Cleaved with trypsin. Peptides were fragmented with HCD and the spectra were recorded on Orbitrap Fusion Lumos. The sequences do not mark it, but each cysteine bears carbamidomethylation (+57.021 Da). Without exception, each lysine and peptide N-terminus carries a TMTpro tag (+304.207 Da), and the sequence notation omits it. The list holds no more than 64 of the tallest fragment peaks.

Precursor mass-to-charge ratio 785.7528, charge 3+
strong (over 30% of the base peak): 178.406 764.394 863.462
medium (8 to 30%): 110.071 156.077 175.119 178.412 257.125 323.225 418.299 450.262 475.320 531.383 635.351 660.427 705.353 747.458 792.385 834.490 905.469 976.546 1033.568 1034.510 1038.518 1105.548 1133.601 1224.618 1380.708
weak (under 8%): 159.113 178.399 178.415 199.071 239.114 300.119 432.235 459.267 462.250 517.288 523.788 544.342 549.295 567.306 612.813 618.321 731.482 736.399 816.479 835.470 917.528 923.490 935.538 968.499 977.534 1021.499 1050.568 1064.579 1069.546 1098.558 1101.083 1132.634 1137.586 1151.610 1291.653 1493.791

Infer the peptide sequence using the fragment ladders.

A neutral mass of 2354.237 Da follows from the precursor at m/z 785.7528 with charge 3+.

The y ions, taken from the C-terminus, build up from water plus a proton (19.018):
y1 175.119: +156.101 = R
y ion 618.321: +443.202 = an unread stretch
y ion 705.353: +87.032 = S
y ion 792.385: +87.032 = S
y ion 905.469: +113.084 = L/I
y ion 1034.510: +129.041 = E
y ion 1105.548: +71.038 = A
y ion 1291.653: +186.105 = a gap that may be S + V (this step gives no order)
From: last y ion; to: whole peptide (MH+); difference: 1063.59 = an unread stretch

b ladder from the N-terminus, baseline proton = 1.007:
b1 418.299: +417.292 = L/I with the terminal +304.21
b2 531.383: +113.084 = L/I
b3 660.427: +129.044 = E
b4 747.458: +87.031 = S
b5 834.490: +87.032 = S
b6 935.538: +101.048 = T
b7 1064.579: +129.041 = E
b8 1151.610: +87.031 = S

From b 1151.610, y 1105.548 and the neutral mass: 99.09 = V

Result: LLESSTESVAELSS<443.202>R, incomplete where a mass is shown. Mass does not tell L from I, so L stands for either.

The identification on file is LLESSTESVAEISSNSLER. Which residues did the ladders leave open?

- NSLE: calculated 443.202, observed 443.202
The whole peptide comes to 2354.214 Da, against 2354.237 measured.

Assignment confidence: 90%
Ion assignments: 175.12 y1, 418.30 b1, 531.38 b2, 618.32 y5, 660.43 b3, 705.35 y6, 747.46 b4, 792.39 y7, 816.48 b5-H2O, 834.49 b5, 905.47 y8, 917.53 b6-H2O, 935.54 b6, 1034.51 y9, 1064.58 b7, 1105.55 y10, 1133.60 b8-H2O, 1151.61 b8, 1291.65 y12